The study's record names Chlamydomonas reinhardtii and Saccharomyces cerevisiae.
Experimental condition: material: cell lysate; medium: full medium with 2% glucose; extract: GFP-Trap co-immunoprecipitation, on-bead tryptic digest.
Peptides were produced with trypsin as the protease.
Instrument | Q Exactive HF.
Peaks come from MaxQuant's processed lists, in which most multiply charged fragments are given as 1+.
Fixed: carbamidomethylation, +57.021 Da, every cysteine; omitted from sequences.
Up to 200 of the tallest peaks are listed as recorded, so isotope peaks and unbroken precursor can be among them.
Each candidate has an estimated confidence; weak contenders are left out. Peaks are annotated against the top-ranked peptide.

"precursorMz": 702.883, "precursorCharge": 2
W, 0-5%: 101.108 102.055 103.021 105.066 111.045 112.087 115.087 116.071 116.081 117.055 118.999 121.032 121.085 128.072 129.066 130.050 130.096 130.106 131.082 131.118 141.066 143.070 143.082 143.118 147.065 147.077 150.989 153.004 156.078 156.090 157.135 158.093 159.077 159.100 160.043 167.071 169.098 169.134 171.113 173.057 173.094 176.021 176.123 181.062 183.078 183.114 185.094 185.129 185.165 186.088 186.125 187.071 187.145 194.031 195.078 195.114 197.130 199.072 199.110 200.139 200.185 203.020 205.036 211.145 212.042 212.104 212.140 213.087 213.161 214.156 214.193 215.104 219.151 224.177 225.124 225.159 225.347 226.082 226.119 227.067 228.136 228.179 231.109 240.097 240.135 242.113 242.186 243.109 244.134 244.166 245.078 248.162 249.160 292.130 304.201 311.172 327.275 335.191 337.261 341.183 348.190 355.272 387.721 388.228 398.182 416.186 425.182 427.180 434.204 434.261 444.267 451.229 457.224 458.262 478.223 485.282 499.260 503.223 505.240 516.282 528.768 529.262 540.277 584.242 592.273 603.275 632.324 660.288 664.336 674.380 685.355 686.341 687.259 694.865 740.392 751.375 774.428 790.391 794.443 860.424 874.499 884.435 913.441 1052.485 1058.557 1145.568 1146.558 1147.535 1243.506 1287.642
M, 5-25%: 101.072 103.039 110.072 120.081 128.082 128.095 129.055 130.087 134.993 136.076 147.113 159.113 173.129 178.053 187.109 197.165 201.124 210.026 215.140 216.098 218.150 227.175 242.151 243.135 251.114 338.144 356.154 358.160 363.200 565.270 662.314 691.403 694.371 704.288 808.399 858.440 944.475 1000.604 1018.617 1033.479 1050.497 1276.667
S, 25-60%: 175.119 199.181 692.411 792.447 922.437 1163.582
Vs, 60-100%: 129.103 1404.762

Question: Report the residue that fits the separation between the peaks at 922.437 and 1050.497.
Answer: The gap comes to 128.060. The residue that fits is glutamine (Q), residue mass 128.059.

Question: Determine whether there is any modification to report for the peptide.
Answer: None to report.

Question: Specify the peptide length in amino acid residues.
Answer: 12 residues.

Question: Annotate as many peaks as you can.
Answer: 101.072 [imm. Q] | 101.108 [a1] | 102.055 [imm. E] | 112.087 [imm. R-NH3] | 120.081 [imm. F] | 121.085 [imm. F M+1] | 158.093 [y1-NH3] | 175.119 [y1] | 176.123 [y1 M+1] | 214.193 [a2] | 224.177 [b2-H2O] | 225.159 [b2-NH3] | 242.186 [b2] | 327.275 [a3] | 337.261 [b3-H2O] | 355.272 [b3] | 434.204 [y3-NH3] | 451.229 [y3] | 565.270 [y4] | 664.336 [y5] | 694.371 [p-NH3++] | 751.375 [y6] | 790.391 [y7-H2O] | 808.399 [y7] | 922.437 [y8] | 1033.479 [y9-NH3] | 1050.497 [y9] | 1145.568 [y10-H2O] | 1163.582 [y10] | 1276.667 [y11] | 1404.762 [p]

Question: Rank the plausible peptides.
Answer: KILQNGSVNFER
Posterior probability: 0.99
Alternatives: none